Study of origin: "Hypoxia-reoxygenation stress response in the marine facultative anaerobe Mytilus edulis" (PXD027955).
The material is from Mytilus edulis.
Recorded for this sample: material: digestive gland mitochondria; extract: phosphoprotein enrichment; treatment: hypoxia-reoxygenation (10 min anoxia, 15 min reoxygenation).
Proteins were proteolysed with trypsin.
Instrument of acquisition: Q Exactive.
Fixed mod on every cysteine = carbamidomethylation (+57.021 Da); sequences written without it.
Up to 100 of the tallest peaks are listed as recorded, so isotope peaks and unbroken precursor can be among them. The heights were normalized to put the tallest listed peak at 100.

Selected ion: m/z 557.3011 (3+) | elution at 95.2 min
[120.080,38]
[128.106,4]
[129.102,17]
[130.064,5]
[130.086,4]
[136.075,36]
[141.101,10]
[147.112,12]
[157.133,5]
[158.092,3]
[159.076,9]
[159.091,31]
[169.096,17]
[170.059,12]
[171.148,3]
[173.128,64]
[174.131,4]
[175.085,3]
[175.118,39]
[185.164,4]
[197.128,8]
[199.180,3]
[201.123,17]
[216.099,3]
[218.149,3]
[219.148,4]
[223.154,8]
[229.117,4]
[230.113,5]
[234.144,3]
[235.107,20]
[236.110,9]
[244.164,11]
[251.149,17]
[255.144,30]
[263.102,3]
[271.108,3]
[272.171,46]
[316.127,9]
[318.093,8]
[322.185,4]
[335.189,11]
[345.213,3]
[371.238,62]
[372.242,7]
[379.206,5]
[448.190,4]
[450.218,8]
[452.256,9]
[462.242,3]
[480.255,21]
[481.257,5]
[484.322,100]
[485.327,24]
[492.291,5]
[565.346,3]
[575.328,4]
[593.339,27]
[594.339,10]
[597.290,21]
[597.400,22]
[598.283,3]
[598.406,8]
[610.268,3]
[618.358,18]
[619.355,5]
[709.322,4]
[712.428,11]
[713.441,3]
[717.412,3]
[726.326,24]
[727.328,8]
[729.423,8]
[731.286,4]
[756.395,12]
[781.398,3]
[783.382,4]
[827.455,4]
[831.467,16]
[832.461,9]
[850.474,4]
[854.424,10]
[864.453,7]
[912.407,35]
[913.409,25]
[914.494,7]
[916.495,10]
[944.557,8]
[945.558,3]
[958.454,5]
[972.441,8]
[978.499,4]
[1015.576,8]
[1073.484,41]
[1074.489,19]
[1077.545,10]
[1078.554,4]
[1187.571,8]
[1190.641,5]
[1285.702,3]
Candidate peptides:
#1 TGALHLYSDDLLVPR (prob. 0.99)
Modified residues: none | Elemental formula: C75H120N20O23 | Mass error: -1.2 ppm | Explained intensity: 52% | Bond coverage: 12 of 14 | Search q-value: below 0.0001 | Neutral mass: 1668.881 Da | Residues the ladder does not order: T1-G2, L4-H5
Peaks accounted for: 136.075 = Imm-Y; 158.092 = y1-NH3; 159.076 = b2; 175.118 = y1; 197.128 = int. VP; 201.123 = int. DL-CO; 223.154 = int. LH-CO; 229.117 = int. DL; 230.113 = b3; 251.149 = int. LH; 255.144 = y2-NH3; 272.171 = y2; 318.093 = int. SDD; 322.185 = int. ALH; 371.238 = y3; 372.242 = y3 13C; 379.206 = int. GALH; 452.256 = a5; 462.242 = b5-H2O; 480.255 = b5; 481.257 = b5 13C; 484.322 = y4; 485.327 = y4 13C; 565.346 = a6; 575.328 = b6-H2O; 593.339 = b6; 594.339 = b6 13C; 597.400 = y5; 598.406 = y5 13C; 712.428 = y6; 756.395 = b7; 827.455 = y7; 914.494 = y8; 958.454 = b9; 1073.484 = b10; 1074.489 = b10 13C; 1077.545 = y9; 1078.554 = y9 13C; 1190.641 = y10